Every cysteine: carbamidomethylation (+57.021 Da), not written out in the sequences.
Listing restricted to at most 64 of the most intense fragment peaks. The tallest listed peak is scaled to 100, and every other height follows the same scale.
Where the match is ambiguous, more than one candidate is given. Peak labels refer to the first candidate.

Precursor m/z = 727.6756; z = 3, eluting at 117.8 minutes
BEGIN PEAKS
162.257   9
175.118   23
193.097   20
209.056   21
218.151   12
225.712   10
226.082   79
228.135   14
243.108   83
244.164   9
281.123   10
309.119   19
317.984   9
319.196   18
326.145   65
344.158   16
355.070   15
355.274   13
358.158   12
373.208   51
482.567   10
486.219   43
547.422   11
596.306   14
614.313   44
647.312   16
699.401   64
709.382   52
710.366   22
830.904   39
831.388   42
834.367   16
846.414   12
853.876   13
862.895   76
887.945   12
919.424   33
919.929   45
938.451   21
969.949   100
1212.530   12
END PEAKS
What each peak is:
ion	m/z
y2 +AK	218.151
y3 +T	319.196
y6 +PCA	647.312
y14²⁺	834.367
y15²⁺ +G	862.895
y16²⁺ +I	919.424
y17²⁺ +T	969.949
b2 +NQ	243.108
b3 +T	344.158
y4-NH3	373.208
y15-H2O²⁺	853.876
b2-NH3	226.082
b3-H2O	326.145
y16²⁺+i	919.929
Sequence: NQTIGPDRVEYM(ox)NPCATAK - 0.90
Modifications: oxidation on M12
Chemical formula: C90H145N27O32S2
Calculated mass: 2179.9990 Da
Precursor mass error: +2.7 ppm
Matched intensity: 52%
Bonds covered: 7 of 18

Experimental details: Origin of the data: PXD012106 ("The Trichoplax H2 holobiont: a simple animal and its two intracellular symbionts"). Taxonomy: Trichoplax sp. H2. Recorded for this sample: material: whole animals. The protease here was trypsin. Fragmentation by HCD; spectra measured on Q Exactive.